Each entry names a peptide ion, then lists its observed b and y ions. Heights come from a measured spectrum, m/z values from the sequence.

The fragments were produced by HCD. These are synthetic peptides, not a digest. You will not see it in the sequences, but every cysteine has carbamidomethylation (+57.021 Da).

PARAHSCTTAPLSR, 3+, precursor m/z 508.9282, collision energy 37
ion 169.097: 40 b2
ion 175.119: 200 y1
ion 236.648: 180 y4(2+)
ion 262.151: 120 y2
ion 267.151: 280 b5(2+)
ion 310.667: 280 b6(2+)
ion 325.198: 70 b3
ion 375.235: 110 y3
ion 390.682: 180 b7(2+)
ion 396.235: 40 b4
ion 441.206: 60 b8(2+)
ion 472.288: 999 y4
ion 491.730: 50 b9(2+)
ion 527.248: 40 b10(2+)
ion 533.294: 370 b5
ion 543.325: 470 y5
ion 620.326: 120 b6
ion 644.373: 500 y6
ion 678.844: 10 y12(2+)
ion 714.362: 150 y13(2+)
ion 745.420: 390 y7
ion 905.451: 120 y8
ion 992.483: 80 y9

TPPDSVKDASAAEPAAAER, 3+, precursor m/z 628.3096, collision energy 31
ion 175.119: 60 y1
ion 199.108: 210 b2
ion 296.160: 10 b3
ion 304.162: 20 y2
ion 307.666: 400 y6(2+)
ion 375.199: 50 y3
ion 411.187: 10 b4
ion 446.236: 110 y4
ion 517.273: 150 y5
ion 535.262: 30 b11(2+)
ion 570.780: 40 b12(2+)
ion 597.288: 50 b6
ion 614.326: 999 y6
ion 635.302: 30 b13(2+)
ion 643.820: 40 y13(2+)
ion 693.355: 10 y14(2+)
ion 736.871: 30 y15(2+)
ion 743.368: 140 y7
ion 794.384: 30 y16(2+)
ion 814.405: 160 y8
ion 840.410: 10 b8
ion 842.910: 450 y17(2+)
ion 885.442: 70 y9
ion 891.437: 20 y18(2+)
ion 911.447: 30 b9
ion 972.474: 70 y10
ion 998.479: 20 b10
ion 1043.512: 60 y11
ion 1069.516: 40 b11
ion 1140.553: 40 b12
ion 1158.539: 70 y12
ion 1269.596: 40 b13
ion 1286.634: 30 y13

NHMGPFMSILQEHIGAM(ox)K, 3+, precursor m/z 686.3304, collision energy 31
ion 147.113: 190 y1
ion 252.109: 999 b2
ion 294.148: 70 y2
ion 336.679: 30 y6(2+)
ion 342.650: 10 b6(2+)
ion 365.185: 30 y3
ion 383.150: 270 b3
ion 408.170: 20 b7(2+)
ion 422.207: 190 y4
ion 440.171: 80 b4
ion 451.686: 70 b8(2+)
ion 465.229: 30 y8(2+)
ion 521.771: 90 y9(2+)
ion 535.291: 120 y5
ion 578.313: 20 y10(2+)
ion 621.829: 20 y11(2+)
ion 672.350: 160 y6
ion 684.292: 180 b6
ion 687.349: 30 y12(2+)
ion 761.850: 50 b13(2+)
ion 801.392: 180 y7
ion 809.410: 60 y14(2+)
ion 815.333: 90 b7
ion 818.392: 40 b14(2+)
ion 837.921: 100 y15(2+)
ion 882.421: 30 b16(2+)
ion 902.365: 180 b8
ion 929.451: 170 y8
ion 955.939: 30 b17(2+)
ion 1015.449: 100 b9
ion 1042.535: 230 y9
ion 1128.533: 50 b10
ion 1155.619: 50 y10
ion 1242.651: 100 y11
ion 1373.692: 40 y12
ion 1385.634: 30 b12

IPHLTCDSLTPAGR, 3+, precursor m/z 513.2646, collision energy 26
ion 175.119: 20 y1
ion 200.619: 270 y4(2+)
ion 211.144: 10 b2
ion 251.143: 130 y5(2+)
ion 303.178: 70 y3
ion 348.203: 10 b3
ion 400.230: 999 y4
ion 419.200: 40 b7(2+)
ion 462.716: 70 b8(2+)
ion 501.278: 480 y5
ion 562.335: 10 b5
ion 569.782: 90 b10(2+)
ion 614.362: 80 y6
ion 701.394: 20 y7
ion 712.851: 20 y13(2+)
ion 722.365: 10 b6
ion 816.421: 10 y8
ion 837.392: 40 b7
ion 924.424: 250 b8
ion 1037.508: 130 b9
ion 1138.556: 50 b10

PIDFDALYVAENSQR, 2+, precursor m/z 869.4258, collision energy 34
ion 175.119: 190 y1
ion 211.144: 390 b2
ion 326.171: 999 b3
ion 390.210: 120 y3
ion 473.239: 110 b4
ion 504.252: 150 y4
ion 588.266: 240 b5
ion 633.295: 140 y5
ion 659.304: 110 b6
ion 704.332: 539 y6
ion 803.401: 619 y7
ion 966.464: 919 y8
ion 1079.548: 420 y9
ion 1150.585: 549 y10
ion 1265.612: 400 y11
ion 1412.680: 270 y12
ion 1527.707: 410 y13